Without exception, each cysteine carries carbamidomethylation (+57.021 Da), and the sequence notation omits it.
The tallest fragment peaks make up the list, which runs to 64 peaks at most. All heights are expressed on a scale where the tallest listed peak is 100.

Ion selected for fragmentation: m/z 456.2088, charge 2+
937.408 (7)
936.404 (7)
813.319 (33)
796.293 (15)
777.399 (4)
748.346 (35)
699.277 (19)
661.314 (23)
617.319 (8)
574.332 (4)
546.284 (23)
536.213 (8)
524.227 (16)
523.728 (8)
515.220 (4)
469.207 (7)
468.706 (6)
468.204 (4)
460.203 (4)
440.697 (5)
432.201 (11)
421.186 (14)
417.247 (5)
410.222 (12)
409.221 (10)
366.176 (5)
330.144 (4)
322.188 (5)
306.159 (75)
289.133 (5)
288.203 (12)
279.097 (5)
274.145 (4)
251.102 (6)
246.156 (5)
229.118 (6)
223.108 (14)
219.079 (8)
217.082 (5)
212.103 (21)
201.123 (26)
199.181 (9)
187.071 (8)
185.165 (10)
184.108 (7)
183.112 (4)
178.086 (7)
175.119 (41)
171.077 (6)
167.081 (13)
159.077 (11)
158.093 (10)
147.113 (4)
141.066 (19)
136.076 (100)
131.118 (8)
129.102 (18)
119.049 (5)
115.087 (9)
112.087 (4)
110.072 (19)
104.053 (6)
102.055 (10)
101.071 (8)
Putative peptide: YSDEELR
How sure: 0.99
Mods: none
Precursor mass error: -0.2 ppm
Explained intensity: 34%
Backbone bonds with an ion: 6 of 6
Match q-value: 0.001
Protein match: V-type proton ATPase subunit H (VMA13, P41807)
Organism: Saccharomyces cerevisiae
Precursor neutral mass: 910.403 Da
Order taken from the database: none
Peaks accounted for: 102.06: imm(E) | 112.09: imm(R-NH3) | 136.08: imm(Y) | 158.09: y1-NH3 | 175.12: y1 | 223.11: a2 | 251.10: b2 | 288.20: y2 | 417.25: y3 | 546.28: y4 | 661.31: y5 | 748.35: y6

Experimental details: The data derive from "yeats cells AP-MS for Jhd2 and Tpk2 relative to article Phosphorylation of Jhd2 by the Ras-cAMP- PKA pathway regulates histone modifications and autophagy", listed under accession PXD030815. The sample under study is from Saccharomyces cerevisiae. Experimental condition: material: affinity-purified protein complexes from cell lysate; medium: YPD rich medium; time: grown to OD600 1.0; extract: anti-FLAG or IgG bead affinity purification, on-bead trypsin digest. Digestion enzyme: trypsin. The spectra come from Q Exactive HF, and fragmentation was by HCD.